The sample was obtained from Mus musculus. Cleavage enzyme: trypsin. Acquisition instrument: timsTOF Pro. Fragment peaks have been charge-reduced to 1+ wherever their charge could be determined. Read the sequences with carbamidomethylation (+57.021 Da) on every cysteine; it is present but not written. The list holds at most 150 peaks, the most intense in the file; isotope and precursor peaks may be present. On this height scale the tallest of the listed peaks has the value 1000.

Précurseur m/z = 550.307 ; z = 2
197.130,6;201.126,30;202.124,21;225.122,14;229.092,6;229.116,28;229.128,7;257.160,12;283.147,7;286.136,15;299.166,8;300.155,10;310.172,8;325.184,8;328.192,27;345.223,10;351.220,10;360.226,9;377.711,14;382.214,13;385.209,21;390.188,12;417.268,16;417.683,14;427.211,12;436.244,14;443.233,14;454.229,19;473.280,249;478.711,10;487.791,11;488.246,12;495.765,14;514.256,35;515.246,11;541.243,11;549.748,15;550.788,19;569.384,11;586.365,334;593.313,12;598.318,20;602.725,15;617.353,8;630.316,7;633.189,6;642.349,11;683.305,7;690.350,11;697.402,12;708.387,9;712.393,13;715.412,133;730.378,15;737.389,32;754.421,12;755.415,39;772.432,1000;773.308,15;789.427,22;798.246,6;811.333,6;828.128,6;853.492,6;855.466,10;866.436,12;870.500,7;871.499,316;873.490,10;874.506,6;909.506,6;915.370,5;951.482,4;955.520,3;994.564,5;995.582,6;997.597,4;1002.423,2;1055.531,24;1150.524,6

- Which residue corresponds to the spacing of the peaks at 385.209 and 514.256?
  The peaks are 129.047 apart, matching glutamate (E) with residue mass 129.043.

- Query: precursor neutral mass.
  By the relation M = (m/z − 1.00728) × 2, M is 1098.599 Da.

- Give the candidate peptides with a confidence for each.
  DLVGELGAAVR (almost certain)

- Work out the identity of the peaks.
  a2+ = 201.126, b2+ = 229.116, y2-NH3+ = 257.160, internal-GEL = 300.155, b3-H2O+ = 310.172, b3+ = 328.192, y3+ = 345.223, y8-H2O++ = 377.711, b4+ = 385.209, y5+ = 473.280, b5+ = 514.256, y6+ = 586.365, y7-H2O+ = 697.402, y7+ = 715.412, b8-H2O+ = 737.389, y8-H2O+ = 754.421, y8-NH3+ = 755.415, y8+ = 772.432, y9-H2O+ = 853.492, y9+ = 871.499

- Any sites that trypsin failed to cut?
  None.

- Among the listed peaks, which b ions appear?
  b2, b3, b4 and b5.